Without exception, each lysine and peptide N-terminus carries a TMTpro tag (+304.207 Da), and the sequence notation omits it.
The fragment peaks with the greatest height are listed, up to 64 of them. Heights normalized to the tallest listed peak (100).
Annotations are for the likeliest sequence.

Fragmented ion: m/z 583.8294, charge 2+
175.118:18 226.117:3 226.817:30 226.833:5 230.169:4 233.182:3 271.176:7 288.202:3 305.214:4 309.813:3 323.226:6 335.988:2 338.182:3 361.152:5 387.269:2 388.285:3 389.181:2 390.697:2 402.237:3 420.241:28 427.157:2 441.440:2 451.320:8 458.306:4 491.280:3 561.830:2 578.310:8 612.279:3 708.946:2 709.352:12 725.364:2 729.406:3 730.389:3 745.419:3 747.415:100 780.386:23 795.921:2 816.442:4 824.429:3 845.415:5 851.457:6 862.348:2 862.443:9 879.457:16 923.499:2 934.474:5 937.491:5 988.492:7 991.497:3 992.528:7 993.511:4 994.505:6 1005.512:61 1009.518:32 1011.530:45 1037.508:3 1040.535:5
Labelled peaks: 175.12 (y1+ +R), 288.20 (y2+ +L), 387.27 (y3+ +V), 458.31 (y4+ +A), 747.42 (y7+ +ASM), 420.24 (b1+ +N[Deamidated]), 491.28 (b2+ +A), 578.31 (b3+ +S), 709.35 (b4+ +M), 780.39 (b5+ +A), 879.46 (b6+ +V), 992.53 (b7+ +L), 271.18 (y2-NH3+), 729.41 (y7-H2O+), 730.39 (y7-NH3+), 851.46 (a6+), 361.15 (internal ASMA), 389.18 (internal SMAV), 305.21 (whole tag)
Potential peptides:
1. N[Deamidated]ASMAVLR (secure)
Theoretical neutral mass: 1165.6450 Da; Explained intensity: 46%; Cleavages seen: 7 of 7; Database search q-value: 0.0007; Order taken from the database: none

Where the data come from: Proteins were proteolysed with trypsin. Note that the instrument was Orbitrap Fusion Lumos.